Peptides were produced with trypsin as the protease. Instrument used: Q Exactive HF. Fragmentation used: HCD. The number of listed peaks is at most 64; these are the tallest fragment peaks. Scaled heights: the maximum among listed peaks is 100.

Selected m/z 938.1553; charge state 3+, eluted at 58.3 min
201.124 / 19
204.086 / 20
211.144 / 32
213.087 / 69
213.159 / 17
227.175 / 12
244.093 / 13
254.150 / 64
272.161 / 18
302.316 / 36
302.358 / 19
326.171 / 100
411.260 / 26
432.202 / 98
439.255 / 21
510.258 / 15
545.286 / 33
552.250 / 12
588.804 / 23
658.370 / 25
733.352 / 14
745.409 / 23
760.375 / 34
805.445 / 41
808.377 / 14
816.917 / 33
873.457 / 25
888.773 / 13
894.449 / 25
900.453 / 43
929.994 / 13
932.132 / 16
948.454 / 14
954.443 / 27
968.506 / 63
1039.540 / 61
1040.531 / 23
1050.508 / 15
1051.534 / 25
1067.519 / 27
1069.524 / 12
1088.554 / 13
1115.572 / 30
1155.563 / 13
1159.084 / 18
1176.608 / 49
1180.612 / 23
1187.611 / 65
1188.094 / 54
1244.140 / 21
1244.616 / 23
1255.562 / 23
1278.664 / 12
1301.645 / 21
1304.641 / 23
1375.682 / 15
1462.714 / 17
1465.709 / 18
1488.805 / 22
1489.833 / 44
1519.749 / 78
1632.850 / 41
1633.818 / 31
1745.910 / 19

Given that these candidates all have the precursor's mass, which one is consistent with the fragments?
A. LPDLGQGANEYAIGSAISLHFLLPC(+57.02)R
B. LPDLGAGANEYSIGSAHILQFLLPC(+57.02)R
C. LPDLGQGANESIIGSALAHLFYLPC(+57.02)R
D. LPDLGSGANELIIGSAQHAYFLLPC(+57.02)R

LPDLGSGANELIIGSAQHAYFLLPC(+57.02)R, candidate D.

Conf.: secure
Peak annotations: 326.171 [b3]; 432.202 [y3]; 1519.749 [y13]; 213.087 [int(PD)]; 1187.611 [y22(2+)]; 968.506 [y7]; 1039.540 [y8]; 1176.608 [y9]; 900.453 [y25(3+)]; 805.445 [y6]; 1632.850 [y14]; 760.375 [y13(2+)]; 816.917 [y14(2+)]; 545.286 [y4]; 211.144 [b2]; 1115.572 [y20(2+)]; 954.443 [b10]; 1067.519 [b11]; 411.260 [a4]; 658.370 [y5]; 1051.534 [y18(2+)]; 873.457 [y15(2+)]; 1304.641 [y10]; 1180.612 [b12]; 588.804 [y9(2+)]; 1301.645 [y24(2+)]; 1244.140 [y23(2+)]; 439.255 [b4]; 1745.910 [y15]; 1159.084 [y21(2+)]; 1462.714 [y12]; 932.132 [precursor-H2O(3+)]; 1375.682 [y11]; 1050.508 [b11-NH3]; 808.377 [b9-NH3]; 244.093 [int(NE)]; 929.994 [y16(2+)]; 227.175 [int(LI)]; 1069.524 [b21-NH3(2+)]